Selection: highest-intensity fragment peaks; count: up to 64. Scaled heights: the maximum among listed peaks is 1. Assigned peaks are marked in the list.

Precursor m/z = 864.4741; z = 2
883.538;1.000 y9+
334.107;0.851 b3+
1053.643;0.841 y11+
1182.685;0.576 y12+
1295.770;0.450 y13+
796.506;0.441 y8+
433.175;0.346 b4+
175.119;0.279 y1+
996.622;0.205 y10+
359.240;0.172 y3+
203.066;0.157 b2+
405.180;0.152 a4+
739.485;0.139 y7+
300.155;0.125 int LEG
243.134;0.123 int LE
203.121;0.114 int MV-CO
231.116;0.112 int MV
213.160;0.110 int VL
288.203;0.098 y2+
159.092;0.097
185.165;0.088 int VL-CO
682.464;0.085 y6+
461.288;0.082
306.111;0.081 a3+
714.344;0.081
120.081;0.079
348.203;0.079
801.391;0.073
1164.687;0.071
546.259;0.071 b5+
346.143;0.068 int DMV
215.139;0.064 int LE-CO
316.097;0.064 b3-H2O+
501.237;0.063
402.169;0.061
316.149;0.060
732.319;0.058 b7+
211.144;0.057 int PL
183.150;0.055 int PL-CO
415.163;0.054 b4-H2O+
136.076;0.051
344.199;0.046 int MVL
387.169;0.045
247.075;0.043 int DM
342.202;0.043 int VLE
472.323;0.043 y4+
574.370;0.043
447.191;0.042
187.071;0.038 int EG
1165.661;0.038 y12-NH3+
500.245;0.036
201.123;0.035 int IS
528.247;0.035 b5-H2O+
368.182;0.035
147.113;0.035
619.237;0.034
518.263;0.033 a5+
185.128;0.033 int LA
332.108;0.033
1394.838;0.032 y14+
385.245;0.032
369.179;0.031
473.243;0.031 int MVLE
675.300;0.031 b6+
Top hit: SDMVLEGISGGPLLALR
ID confidence: 99%
Elemental formula: C75H130N20O24S | Error: +2.8 ppm | Intensity explained: 87% | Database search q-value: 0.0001 | Species: Caenorhabditis elegans

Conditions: Species in the dataset: Caenorhabditis elegans and Homo sapiens. The peptides come from proteins digested with trypsin. Precursors were fragmented using HCD; instrument: Q Exactive HF.